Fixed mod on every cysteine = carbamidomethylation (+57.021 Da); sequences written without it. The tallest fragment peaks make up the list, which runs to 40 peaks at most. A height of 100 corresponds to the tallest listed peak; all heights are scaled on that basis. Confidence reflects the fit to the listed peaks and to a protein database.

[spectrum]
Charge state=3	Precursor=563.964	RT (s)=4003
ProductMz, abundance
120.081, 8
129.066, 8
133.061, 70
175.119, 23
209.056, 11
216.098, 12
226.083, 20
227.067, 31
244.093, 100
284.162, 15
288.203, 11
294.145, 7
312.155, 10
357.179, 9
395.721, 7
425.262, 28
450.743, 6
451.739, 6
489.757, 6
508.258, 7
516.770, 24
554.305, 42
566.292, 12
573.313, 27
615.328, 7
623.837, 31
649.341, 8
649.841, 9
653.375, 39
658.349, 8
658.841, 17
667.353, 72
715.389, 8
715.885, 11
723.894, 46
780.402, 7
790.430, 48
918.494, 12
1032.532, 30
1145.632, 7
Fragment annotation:
175.119  y1
288.203  y2
425.262  y3
554.305  y4
653.375  y5
790.430  y6
395.721  y6(2+)
918.494  y7
1032.532  y8
516.770  y8(2+)
1145.632  y9
573.313  y9(2+)
623.837  y10(2+)
667.353  y11(2+)
723.894  y12(2+)
244.093  b2
357.179  b3
658.349  b6
450.743  y7-H2O(2+)
508.258  y8-NH3(2+)
615.328  y10-NH3(2+)
658.841  y11-NH3(2+)
715.389  y12-NH3(2+)
226.083  b2-H2O
227.067  b2-NH3
216.098  a2
715.885  y12-NH3(2+) M+1
Peptide: DQLSTLNQHVEHLR
How sure: almost certain, 99%
Runners-up: none
Chemical formula: C71H116N24O24
Monoisotopic mass: 1688.8594 Da
Matched intensity: 80%
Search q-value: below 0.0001
Organism: Mus musculus
Order not shown by the fragments: D1-Q2

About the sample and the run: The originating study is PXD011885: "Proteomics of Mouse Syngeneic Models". The sample is from Mus musculus. Sample conditions: strain: F9; tumor type: teratocarcinoma; extract: membrane-enriched fraction. The proteins were cleaved with trypsin. Which instrument and fragmentation? Q Exactive and HCD.